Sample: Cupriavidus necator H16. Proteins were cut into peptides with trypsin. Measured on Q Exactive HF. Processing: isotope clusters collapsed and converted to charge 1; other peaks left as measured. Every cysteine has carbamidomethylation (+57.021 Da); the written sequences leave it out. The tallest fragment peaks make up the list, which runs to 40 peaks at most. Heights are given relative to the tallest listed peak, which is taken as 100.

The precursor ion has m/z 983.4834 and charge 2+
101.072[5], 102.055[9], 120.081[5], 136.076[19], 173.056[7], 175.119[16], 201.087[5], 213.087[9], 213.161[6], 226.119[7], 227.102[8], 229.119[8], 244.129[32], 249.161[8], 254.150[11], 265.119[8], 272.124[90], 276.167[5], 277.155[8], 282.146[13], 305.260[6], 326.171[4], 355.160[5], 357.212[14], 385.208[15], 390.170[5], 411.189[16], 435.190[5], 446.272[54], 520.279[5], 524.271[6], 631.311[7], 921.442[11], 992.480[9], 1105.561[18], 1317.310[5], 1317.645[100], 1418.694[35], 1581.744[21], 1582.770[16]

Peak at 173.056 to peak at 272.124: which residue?
The two peaks differ by 99.068; this matches valine (V), residue mass 99.068.

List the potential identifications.
1) N(deam)GVIYTPDLASCLDGITR (probable)

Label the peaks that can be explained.
136.076 imm. Y, 173.056 b_2, 175.119 y_1, 213.087 int. PD, 213.161 int. VI, 229.119 int. DL, 244.129 a_3, 249.161 int. IY-CO, 265.119 int. YT, 272.124 b_3, 276.167 y_2, 277.155 int. IY, 326.171 int. PDL, 357.212 a_4, 385.208 b_4, 446.272 y_4, 631.311 b_6-H2O, 921.442 y_8, 992.480 y_9, 1105.561 y_10, 1317.645 y_12, 1418.694 y_13, 1581.744 y_14

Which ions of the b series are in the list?
b2, b3 and b4.

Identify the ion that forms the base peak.
The ion y_12 gives the peak at m/z 1317.645; it corresponds to the last 12 residues (PDLASCLDGITR), charge 1+.

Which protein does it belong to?
Branched-chain-amino-acid aminotransferase (ilvE, Q0KE61), residues 205 to 222.

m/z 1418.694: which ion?
Assignment for m/z 1418.694: y_13, i.e. the last 13 residues (TPDLASCLDGITR), charge 1+.